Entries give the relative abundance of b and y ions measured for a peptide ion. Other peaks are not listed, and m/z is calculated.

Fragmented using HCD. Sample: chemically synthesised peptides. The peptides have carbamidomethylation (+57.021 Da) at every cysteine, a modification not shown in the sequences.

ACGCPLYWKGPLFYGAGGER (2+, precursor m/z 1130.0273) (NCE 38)
175.119:14% y1
232.075:29% b2
289.096:18% b3
304.162:1% y2
361.183:1% y3
418.204:8% y4
449.127:16% b4
489.242:3% y5
546.180:4% b5
546.263:15% y6
626.328:4% y12(2+)
659.264:9% b6
709.326:15% y7
719.367:1% y13(2+)
800.899:1% y14(2+)
822.327:5% b7
856.395:12% y8
857.399:2% b14(2+)
969.479:2% y9
1066.532:35% y10
1123.553:100% y11
1193.523:1% b10
1251.648:48% y12
1437.727:32% y13
1600.791:13% y14
1713.875:2% y15
1810.927:3% y16

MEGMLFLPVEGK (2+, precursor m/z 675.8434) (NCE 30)
147.113:7% y1
204.134:11% y2
261.090:37% b2
318.112:68% b3
333.177:12% y3
449.152:10% b4
529.298:100% y5
642.382:40% y6
709.305:2% b6
789.451:63% y7
822.389:1% b7
902.535:46% y8
1033.575:7% y9
1090.597:50% y10
1219.639:9% y11

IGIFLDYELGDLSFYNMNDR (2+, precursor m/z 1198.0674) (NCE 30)
171.113:7% b2
175.119:46% y1
284.197:57% b3
404.189:11% y3
431.265:39% b4
535.229:21% y4
544.349:7% b5
649.272:32% y5
659.376:8% b6
812.336:29% y6
951.482:9% b8
959.404:34% y7
1046.436:61% y8
1159.520:47% y9
1274.547:32% y10
1331.568:100% y11
1444.653:46% y12
1573.695:25% y13
1851.785:9% y15

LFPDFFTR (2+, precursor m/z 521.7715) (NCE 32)
175.119:4% y1
261.160:11% b2
276.167:3% y2
285.655:1% y4(2+)
391.695:85% y6(2+)
423.235:7% y3
465.229:4% y7(2+)
570.303:44% y4
685.330:33% y5
782.383:100% y6
929.452:2% y7

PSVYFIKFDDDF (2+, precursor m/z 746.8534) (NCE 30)
166.086:26% y1
185.092:100% b2
281.113:14% y2
284.160:69% b3
396.140:3% y3
418.239:1% b7(2+)
447.224:22% b4
491.773:1% b8(2+)
511.167:2% y4
549.287:6% b9(2+)
594.292:21% b5
606.800:3% b10(2+)
658.235:9% y5
664.314:6% b11(2+)
707.376:8% b6
786.330:79% y6
835.471:3% b7
899.415:35% y7
982.540:3% b8
1046.483:31% y8
1097.567:3% b9
1209.546:33% y9
1212.594:3% b10
1308.615:10% y10
1327.620:4% b11
1395.647:14% y11

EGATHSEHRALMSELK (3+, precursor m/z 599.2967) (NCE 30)
147.113:73% y1
187.071:10% b2
258.108:7% b3
260.197:95% y2
359.156:4% b4
496.215:5% b5
542.800:70% y9(2+)
607.312:12% y5
607.322:12% y10(2+)
650.838:75% y11(2+)
660.809:7% b12(2+)
704.325:14% b13(2+)
712.290:13% b7
719.367:55% y12(2+)
768.847:100% b14(2+)
769.891:38% y13(2+)
791.433:4% y7
805.409:18% y14(2+)
825.389:47% b15(2+)
833.920:6% y15(2+)